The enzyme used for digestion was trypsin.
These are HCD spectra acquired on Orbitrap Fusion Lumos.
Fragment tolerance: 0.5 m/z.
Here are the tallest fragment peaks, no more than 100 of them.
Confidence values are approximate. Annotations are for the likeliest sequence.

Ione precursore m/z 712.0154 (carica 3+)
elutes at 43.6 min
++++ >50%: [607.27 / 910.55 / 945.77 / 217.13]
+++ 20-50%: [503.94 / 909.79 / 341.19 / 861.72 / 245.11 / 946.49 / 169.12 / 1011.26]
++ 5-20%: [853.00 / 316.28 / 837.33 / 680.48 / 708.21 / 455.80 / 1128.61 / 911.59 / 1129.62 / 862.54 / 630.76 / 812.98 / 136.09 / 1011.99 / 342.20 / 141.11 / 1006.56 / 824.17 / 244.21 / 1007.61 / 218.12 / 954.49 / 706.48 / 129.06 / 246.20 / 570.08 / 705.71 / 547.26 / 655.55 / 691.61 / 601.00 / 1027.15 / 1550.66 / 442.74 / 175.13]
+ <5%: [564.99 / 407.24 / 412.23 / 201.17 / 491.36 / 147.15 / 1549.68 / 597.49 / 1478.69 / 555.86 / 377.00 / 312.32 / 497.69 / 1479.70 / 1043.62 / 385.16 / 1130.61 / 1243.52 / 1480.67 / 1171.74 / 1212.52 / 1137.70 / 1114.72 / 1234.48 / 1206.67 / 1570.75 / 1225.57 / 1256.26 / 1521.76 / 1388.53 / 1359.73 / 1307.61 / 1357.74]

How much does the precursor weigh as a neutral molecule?
2133.024 Da, calculated as (m/z − 1.00728) × 3.

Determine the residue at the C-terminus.
Lysine (K)

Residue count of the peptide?
Residue count: 20.

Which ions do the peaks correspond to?
y1	147.15
y2	244.21
y3	341.19
y4	412.23
y10	1006.56
y10(2+)	503.94
y11(2+)	547.26
y16(2+)	861.72
y17(3+)	607.27
y18(2+)	945.77
y18(3+)	630.76
y19(2+)	1011.26
b2	245.11
b3	316.28
b8	910.55
b10	1128.61
b10(2+)	564.99
b11	1225.57
b10-H2O(2+)	555.86
a2	217.13
y9 or y17(2+)	909.79
b8 13C	911.59

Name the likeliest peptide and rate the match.
IMAPPERDMSPPEGDVAPPK
Probability: 0.99

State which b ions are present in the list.
b2, b3, b8, b10 and b11.

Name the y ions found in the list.
y1, y2, y3, y4, y10, y11, y16, y17, y18 and y19.

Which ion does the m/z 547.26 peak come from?
The peak at m/z 547.26 is assigned to y11(2+), which represents the last 11 residues (SPPEGDVAPPK), charge 2+.

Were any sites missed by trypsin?
1, after R7.